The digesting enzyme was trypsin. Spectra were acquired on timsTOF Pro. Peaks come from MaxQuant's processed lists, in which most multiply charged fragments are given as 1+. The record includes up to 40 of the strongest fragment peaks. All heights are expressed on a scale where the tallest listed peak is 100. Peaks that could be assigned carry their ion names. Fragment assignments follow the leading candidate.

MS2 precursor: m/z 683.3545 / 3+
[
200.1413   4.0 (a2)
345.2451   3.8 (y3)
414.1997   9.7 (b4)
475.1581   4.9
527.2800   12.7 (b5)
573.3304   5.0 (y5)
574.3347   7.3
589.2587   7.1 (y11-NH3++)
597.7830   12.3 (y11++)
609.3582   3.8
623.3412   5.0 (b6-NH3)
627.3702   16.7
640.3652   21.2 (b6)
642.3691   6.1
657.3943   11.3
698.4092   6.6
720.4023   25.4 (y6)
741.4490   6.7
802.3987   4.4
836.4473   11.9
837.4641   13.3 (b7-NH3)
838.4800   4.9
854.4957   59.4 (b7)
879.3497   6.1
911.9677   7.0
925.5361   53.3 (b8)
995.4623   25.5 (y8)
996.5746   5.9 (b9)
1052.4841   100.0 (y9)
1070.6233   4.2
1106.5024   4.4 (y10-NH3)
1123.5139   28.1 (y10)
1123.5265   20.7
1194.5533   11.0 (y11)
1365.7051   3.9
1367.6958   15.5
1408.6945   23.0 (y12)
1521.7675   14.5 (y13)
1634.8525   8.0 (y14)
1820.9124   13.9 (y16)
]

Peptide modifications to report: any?
Yes, it has hydroxyisobutyrylation on K7 and carbamidomethylation on C11.

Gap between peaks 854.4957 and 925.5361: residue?
Gap 71.0404: alanine (A), residue mass 71.0371.

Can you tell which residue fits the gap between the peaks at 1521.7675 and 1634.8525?
A gap of 113.0850 fits leucine or isoleucine (L/I), residue mass 113.0841.

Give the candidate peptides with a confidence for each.
NLGEILK[hydroxyisobutyryl]AAGC[Carbamidomethyl]DFNNVVK
Confidence: very likely
Not ruled out: n/a

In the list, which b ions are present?
b4, b5, b6, b7, b8 and b9.

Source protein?
2-iminobutanoate/2-iminopropanoate deaminase (Rida, P52760), residues 61 to 78.

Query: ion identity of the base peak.
The ion observed at m/z 1052.4841 is y9. It represents the last 9 residues (GCDFNNVVK), charge 1+.